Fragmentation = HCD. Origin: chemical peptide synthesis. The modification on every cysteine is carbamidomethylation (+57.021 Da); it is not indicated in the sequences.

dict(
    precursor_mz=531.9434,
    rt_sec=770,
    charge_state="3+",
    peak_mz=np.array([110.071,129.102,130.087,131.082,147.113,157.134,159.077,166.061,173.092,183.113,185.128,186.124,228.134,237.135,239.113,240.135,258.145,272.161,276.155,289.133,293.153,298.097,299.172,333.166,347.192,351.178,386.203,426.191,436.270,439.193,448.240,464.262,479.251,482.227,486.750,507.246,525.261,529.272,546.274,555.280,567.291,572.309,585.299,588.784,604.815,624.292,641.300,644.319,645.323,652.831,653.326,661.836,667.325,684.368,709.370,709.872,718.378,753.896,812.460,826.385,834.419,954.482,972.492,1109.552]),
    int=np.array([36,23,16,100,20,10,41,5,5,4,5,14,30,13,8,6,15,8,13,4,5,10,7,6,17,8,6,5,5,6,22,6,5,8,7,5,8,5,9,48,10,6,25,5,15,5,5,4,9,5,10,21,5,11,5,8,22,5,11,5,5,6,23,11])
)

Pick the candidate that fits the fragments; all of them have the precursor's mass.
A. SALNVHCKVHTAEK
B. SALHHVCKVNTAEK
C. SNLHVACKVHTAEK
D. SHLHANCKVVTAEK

Answer: A (SALNVHCKVHTAEK).

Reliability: confident
Assignments: 147.113 = y1 | 276.155 = y2 | 347.192 = y3 | 448.240 = y4 | 585.299 = y5 | 293.153 = y5++ | 684.368 = y6 | 812.460 = y7 | 972.492 = y8 | 486.750 = y8++ | 1109.552 = y9 | 555.280 = y9++ | 604.815 = y10++ | 661.836 = y11++ | 718.378 = y12++ | 479.251 = y12+++ | 753.896 = y13++ | 159.077 = b2 | 272.161 = b3 | 386.203 = b4 | 129.102 = y1-H2O | 130.087 = y1-NH3 | 258.145 = y2-H2O | 567.291 = y5-H2O | 954.482 = y8-H2O | 546.274 = y9-H2O++ | 652.831 = y11-H2O++ | 653.326 = y11-NH3++ | 709.370 = y12-H2O++ | 131.082 = a2 | 157.134 = internal AL-CO | 173.092 = internal TA | 185.128 = internal AL | 228.134 = internal LN | 237.135 = internal VH | 239.113 = internal HT | 289.133 = internal CK | 298.097 = internal HC | 299.172 = internal ALN | 351.178 = internal NVH | 426.191 = internal HCK | 439.193 = internal HTAE | 464.262 = internal LNVH | 525.261 = internal VHCK | 110.071 = imm. H | 709.872 = y12-H2O++ isotope